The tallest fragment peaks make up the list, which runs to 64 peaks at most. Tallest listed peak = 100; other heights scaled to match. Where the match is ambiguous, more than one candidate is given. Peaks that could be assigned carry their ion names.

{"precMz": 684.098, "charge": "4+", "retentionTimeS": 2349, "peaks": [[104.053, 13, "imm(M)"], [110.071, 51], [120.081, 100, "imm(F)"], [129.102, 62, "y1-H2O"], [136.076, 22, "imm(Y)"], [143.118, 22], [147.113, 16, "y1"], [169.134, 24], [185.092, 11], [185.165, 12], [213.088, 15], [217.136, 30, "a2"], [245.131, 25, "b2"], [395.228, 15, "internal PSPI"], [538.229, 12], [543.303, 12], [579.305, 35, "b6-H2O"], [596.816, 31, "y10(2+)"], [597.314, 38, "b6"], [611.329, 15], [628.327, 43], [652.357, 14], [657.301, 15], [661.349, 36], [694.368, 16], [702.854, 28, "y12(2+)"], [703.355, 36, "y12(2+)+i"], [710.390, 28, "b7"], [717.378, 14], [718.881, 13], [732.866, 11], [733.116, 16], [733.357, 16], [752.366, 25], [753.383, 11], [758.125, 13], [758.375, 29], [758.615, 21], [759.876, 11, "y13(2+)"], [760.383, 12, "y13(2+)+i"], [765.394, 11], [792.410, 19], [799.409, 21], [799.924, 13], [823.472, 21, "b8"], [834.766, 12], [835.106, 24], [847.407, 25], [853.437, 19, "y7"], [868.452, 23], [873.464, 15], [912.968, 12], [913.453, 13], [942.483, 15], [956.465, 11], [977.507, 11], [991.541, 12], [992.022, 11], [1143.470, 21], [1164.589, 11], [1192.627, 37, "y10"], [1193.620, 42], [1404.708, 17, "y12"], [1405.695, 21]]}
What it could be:
  LMAPSPIIFACANPDPEITYQDAKK (confidence 0.90)
Modified residues: none
Elemental formula: C123H193N29O37S2
Calculated mass: 2732.3554 Da
Explained intensity: 42%
Cleavages seen: 9 of 24
Observed mass: 2732.363 Da
Order not fixed by the main ion series: L1-M2, A3-P6, F9-A12, P14-D15, P16-I18, T19-K24

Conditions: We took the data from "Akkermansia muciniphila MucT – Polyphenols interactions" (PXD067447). The origin of the sample is Akkermansia muciniphila ATCC BAA-835. The sample: strain: MucT (ATCC BAA-835); material: cells; medium: basal medium; treatment: vehicle control; time: 21 h. Cleavage enzyme: trypsin. MS2 spectra: HCD, acquired on Orbitrap Exploris 480.